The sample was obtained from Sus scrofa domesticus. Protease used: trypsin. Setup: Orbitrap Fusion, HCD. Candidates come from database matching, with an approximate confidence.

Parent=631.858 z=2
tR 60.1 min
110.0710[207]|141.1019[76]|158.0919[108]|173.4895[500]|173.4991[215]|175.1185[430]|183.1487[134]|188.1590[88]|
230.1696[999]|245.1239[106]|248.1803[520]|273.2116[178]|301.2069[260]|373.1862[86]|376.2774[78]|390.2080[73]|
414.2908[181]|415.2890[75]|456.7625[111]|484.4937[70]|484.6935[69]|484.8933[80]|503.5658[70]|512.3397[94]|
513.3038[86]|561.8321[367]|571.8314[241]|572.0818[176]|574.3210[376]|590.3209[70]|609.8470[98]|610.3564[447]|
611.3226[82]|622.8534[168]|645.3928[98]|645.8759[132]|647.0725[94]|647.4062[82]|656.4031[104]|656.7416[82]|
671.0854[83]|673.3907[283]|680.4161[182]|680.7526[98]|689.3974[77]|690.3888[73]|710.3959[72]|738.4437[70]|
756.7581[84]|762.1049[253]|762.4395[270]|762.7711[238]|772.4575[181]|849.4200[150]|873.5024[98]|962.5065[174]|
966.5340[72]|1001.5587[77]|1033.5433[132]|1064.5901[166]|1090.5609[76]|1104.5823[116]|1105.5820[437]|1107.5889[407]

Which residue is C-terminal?
It is arginine (R).

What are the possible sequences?
[TMT6plex]-ALC[Carbamidomethyl]VVTGASR (high)

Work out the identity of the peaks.
* 158.09 = y(1)-NH3
* 175.12 = y(1)
* 230.17 = cleaved tag
* 245.12 = y(2)-NH3
* 273.21 = a(1)
* 301.21 = b(1)
* 373.19 = y(4)-NH3
* 390.21 = y(4)
* 414.29 = b(2)
* 574.32 = b(3)
* 590.32 = y(6)
* 622.85 = parent-H2O^2
* 645.39 = a(4)
* 673.39 = b(4)
* 689.40 = y(7)
* 772.46 = b(5)
* 849.42 = y(8)
* 873.50 = b(6)
* 962.51 = y(9)
* 1001.56 = b(8)

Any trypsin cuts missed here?
There are none.

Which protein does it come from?
Sepiapterin reductase (SPR, A0A480ZCU6), residues 14 to 23 (other genes whose proteins hold it: 5).